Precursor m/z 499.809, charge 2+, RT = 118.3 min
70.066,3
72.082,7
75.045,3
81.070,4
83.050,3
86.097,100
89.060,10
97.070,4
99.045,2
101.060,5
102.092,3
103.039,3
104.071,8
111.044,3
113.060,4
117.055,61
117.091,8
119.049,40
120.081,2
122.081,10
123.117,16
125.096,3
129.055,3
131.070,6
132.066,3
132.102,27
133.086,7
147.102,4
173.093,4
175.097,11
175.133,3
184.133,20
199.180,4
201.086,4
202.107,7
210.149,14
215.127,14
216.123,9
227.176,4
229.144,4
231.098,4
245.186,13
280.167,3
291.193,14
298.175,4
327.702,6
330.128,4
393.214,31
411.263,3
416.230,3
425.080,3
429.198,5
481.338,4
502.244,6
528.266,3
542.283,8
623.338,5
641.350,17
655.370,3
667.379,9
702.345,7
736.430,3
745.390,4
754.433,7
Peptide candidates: {"AEEVIVLLL": "99%"}
Elemental formula: C47H83N9O14
Theoretical neutral mass: 997.6059 Da
Cleavages seen: 7 of 8
Protein: Lysine-specific demethylase 3B (KDM3B, Q7LBC6)
Taxon: Homo sapiens
Precursor neutral mass: 997.603 Da
Marked peaks:
70.066,3 ?
72.082,7 Imm-V
75.045,3 ?
81.070,4 ?
83.050,3 ?
86.097,100 Imm-L/I
89.060,10 ?
97.070,4 ?
99.045,2 ?
101.060,5 ?
102.092,3 ?
103.039,3 ?
104.071,8 ?
111.044,3 ?
113.060,4 ?
117.055,61 ?
117.091,8 ?
119.049,40 ?
120.081,2 ?
122.081,10 ?
123.117,16 ?
125.096,3 ?
129.055,3 ?
131.070,6 ?
132.066,3 ?
132.102,27 y1
133.086,7 ?
147.102,4 ?
173.093,4 a2
175.097,11 ?
175.133,3 ?
184.133,20 ?
199.180,4 ?
201.086,4 b2
202.107,7 ?
210.149,14 ?
215.127,14 ?
216.123,9 ?
227.176,4 y2-H2O
229.144,4 ?
231.098,4 ?
245.186,13 y2
280.167,3 ?
291.193,14 ?
298.175,4 ?
327.702,6 ?
330.128,4 b3
393.214,31 ?
411.263,3 ?
416.230,3 ?
425.080,3 ?
429.198,5 b4
481.338,4 ?
502.244,6 ?
528.266,3 ?
542.283,8 b5
623.338,5 b6-H2O
641.350,17 b6
655.370,3 ?
667.379,9 ?
702.345,7 ?
736.430,3 b7-H2O
745.390,4 ?
754.433,7 b7

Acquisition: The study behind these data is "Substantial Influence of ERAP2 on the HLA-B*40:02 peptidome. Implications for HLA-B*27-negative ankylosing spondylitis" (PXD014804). The material is from Homo sapiens. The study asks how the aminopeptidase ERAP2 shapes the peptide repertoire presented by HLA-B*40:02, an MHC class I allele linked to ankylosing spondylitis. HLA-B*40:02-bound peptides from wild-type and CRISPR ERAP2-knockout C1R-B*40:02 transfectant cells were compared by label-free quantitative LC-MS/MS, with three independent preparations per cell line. There was no protease digestion in this experiment. Instrument = Q Exactive; fragmentation = HCD.